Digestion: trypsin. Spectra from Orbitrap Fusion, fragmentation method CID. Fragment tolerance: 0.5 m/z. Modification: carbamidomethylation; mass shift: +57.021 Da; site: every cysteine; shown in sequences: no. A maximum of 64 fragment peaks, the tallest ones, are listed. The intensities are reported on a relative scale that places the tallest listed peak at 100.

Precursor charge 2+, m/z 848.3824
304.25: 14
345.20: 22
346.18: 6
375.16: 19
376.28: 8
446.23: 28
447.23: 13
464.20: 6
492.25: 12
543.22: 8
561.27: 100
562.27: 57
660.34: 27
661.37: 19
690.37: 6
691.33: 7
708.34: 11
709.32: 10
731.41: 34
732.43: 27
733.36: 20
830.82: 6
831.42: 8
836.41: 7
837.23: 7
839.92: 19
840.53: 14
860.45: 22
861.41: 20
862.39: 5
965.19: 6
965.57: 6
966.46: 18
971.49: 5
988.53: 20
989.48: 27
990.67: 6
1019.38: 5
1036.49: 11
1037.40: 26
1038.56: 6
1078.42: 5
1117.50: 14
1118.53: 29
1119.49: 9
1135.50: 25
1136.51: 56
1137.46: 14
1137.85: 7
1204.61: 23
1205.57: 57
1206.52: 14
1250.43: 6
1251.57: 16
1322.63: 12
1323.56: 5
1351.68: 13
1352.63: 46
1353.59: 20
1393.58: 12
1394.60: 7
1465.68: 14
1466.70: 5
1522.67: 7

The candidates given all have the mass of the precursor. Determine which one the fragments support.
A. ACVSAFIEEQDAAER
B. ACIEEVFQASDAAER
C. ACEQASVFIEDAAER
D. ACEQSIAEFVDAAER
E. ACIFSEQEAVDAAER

E = ACIFSEQEAVDAAER. In terms of matched b and y ions, the counts are 7 for A, 9 for B, 9 for C, 9 for D and 20 for E.

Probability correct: 0.99
Peaks accounted for: y2 = 304.25 | b3 = 345.20 | y3 = 375.16 | y4 = 446.23 | a4 = 464.20 | b4 = 492.25 | y5-H2O = 543.22 | y5 = 561.27 | y6 = 660.34 | b6-H2O = 690.37 | b6-NH3 = 691.33 | b6 = 708.34 | y7 = 731.41 | b7 = 836.41 | y8 = 860.45 | b8 = 965.57 | y9-NH3 = 971.49 | y9 = 988.53 | b9-NH3 = 1019.38 | b9 = 1036.49 | y10 = 1117.50 | b10-NH3 = 1118.53 | b10-NH3 isotope = 1119.49 | b10 = 1135.50 | y11 = 1204.61 | b11 = 1250.43 | y12 = 1351.68